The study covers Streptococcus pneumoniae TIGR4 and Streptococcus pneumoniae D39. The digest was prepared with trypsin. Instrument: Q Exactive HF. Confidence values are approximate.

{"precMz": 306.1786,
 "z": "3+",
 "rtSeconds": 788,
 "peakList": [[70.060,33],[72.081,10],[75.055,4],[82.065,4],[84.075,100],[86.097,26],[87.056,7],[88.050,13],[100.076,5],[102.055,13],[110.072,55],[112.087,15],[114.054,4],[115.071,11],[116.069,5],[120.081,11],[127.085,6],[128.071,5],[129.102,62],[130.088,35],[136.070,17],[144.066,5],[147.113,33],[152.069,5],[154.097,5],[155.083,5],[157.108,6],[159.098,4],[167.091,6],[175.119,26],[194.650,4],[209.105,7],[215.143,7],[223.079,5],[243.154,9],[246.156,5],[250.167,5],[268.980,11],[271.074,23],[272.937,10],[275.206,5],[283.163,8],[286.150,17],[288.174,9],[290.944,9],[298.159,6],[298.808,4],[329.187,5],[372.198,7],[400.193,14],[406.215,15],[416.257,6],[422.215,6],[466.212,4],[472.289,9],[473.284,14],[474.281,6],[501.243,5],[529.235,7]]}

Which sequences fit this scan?
RENELKK
Assignment confidence: 98%
Competing matches: nothing close

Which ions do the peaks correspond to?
[(86.097, "imm. L/I"), (87.056, "imm. N"), (102.055, "imm. E"), (112.087, "imm. R-NH3"), (129.102, "y1-H2O"), (130.088, "y1-NH3"), (147.113, "y1"), (194.650, "y3^2"), (250.167, "y4-H2O^2"), (275.206, "y2"), (286.150, "b2"), (372.198, "a3"), (400.193, "b3"), (501.243, "a4"), (529.235, "b4")]

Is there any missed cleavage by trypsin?
Cleavage did not occur after R1 and K6; the total is 2.

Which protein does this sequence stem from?
Large ribosomal subunit protein uL29 (rpmC, Q04MM8, Streptococcus pneumoniae), residues 24 to 30.

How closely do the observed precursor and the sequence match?
Computed m/z 306.1785, giving +0.2 ppm error.

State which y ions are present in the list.
y1, y2 and y3.